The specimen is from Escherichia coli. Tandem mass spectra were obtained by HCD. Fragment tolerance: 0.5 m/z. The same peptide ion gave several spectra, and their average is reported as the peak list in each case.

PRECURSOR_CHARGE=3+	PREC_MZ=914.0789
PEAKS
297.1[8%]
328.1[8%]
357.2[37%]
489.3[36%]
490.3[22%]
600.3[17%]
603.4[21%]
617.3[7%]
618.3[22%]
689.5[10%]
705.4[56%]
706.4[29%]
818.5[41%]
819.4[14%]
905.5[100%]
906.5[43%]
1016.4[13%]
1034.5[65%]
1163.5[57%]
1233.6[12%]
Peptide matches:
* VFNELIGDDESETQEESLSEQWR (fairly high, 90%)
Formula: C116H174N30O47
Share of listed intensity explained: 83%
Backbone bonds with an ion: 8 of 22
Protein match: Bifunctional glutamine synthetase adenylyltransferase/adenylyl-removing enzyme (glnE, P30870)
Location: 431-453
Labelled peaks: y3 = 489.3; y4-H2O = 600.3; b5 = 603.4; y4 = 618.3; y5 = 705.4; y5 13C = 706.4; y6 = 818.5; y6 13C = 819.4; y7 = 905.5; y7 13C = 906.5; y8-H2O = 1016.4; y8 = 1034.5; y9 = 1163.5